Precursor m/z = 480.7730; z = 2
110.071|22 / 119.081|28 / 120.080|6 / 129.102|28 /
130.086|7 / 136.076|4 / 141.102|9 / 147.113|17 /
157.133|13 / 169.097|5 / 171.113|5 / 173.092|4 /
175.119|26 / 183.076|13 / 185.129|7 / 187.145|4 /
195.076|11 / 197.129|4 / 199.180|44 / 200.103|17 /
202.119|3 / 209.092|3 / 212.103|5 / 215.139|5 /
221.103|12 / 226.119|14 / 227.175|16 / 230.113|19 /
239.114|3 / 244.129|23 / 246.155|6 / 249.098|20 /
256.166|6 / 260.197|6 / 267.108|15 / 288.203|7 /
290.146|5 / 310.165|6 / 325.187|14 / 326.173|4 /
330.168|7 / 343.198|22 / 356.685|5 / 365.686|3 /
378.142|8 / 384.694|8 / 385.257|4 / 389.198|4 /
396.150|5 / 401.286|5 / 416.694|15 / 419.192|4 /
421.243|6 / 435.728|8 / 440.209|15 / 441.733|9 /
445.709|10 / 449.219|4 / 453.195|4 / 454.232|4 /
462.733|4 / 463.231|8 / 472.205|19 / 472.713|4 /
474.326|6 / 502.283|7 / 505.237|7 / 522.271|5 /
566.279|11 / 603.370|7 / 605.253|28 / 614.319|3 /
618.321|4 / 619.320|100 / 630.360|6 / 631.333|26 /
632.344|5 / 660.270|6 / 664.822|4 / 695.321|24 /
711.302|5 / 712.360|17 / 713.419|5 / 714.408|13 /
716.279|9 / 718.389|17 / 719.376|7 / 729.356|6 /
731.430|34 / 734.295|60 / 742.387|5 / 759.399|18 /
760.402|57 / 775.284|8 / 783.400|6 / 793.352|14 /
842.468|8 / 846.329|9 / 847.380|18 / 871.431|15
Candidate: TQQETLLK (probable)
Molecular formula: C41H73N11O15
Explained intensity: 13%
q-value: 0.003
Neutral mass: 959.531 Da
Identified fragments:
129.102	y(1)-H2O
130.086	y(1)-NH3
147.113	y(1)
202.119	a(2)
212.103	b(2)-H2O
230.113	b(2)
260.197	y(2)
421.243	y(7)-H2O²⁺
474.326	y(4)
603.370	y(5)
713.419	y(6)-H2O
714.408	y(6)-NH3
731.430	y(6)
842.468	y(7)-NH3

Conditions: Source organism: Scophthalmus maximus. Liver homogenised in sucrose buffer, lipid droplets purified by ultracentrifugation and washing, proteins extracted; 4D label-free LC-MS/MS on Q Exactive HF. Experimental condition: material: liver lipid droplets; time: 48 hours post-injection; treatment: PBS injection (control). Cleavage enzyme: trypsin. The fragmentation method was HCD, and the measurements were made on Q Exactive HF.